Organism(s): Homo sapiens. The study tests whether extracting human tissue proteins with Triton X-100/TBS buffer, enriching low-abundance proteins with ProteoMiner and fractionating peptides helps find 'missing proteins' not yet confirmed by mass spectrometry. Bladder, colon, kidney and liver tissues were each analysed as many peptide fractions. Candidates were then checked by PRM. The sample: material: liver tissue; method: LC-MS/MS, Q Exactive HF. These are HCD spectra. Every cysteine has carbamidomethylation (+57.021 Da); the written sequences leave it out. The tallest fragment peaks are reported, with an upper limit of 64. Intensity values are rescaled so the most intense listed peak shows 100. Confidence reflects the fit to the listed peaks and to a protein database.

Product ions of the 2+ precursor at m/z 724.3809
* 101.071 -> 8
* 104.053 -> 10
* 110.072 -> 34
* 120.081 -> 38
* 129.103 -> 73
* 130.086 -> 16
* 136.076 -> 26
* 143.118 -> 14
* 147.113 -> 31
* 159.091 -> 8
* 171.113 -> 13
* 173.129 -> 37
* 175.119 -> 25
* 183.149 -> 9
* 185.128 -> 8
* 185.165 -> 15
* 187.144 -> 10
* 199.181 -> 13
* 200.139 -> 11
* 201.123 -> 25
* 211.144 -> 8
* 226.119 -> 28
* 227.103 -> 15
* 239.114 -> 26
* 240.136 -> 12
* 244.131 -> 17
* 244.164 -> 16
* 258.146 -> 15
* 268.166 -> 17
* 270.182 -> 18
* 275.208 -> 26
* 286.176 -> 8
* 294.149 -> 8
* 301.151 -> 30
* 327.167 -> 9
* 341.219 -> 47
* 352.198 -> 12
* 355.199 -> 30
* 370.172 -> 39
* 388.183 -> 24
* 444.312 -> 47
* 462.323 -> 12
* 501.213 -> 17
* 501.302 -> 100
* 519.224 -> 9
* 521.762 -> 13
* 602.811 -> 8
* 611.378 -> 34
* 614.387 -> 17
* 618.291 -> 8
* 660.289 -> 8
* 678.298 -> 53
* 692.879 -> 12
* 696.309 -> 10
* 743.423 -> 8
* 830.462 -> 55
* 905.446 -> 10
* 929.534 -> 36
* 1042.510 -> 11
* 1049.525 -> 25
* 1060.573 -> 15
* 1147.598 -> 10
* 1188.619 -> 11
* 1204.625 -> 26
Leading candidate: [Carbamyl]-SLGSMVSEIPEKK
Match confidence: 90%
Modified residues: carbamylation on the N-terminus
Precursor error: +5.8 ppm
Explained intensity: 48%
Backbone bonds with an ion: 10 of 12
Order taken from the database: S1-L2, P10-E11
Fragment assignments:
501.302 y4
129.103 y1-H2O
830.462 y7
370.172 b4-H2O
929.534 y8
147.113 y1
355.199 internal PEK
301.151 b3
226.119 b2-H2O
275.208 y2
1204.625 y11
388.183 b4
244.131 b2
501.213 b5-H2O
614.387 y5
130.086 y1-NH3
1060.573 y9
258.146 internal LGS
240.136 internal LGS-H2O
1147.598 y10
104.053 immonium M
519.224 b5
602.811 y11++
618.291 b6
743.423 y6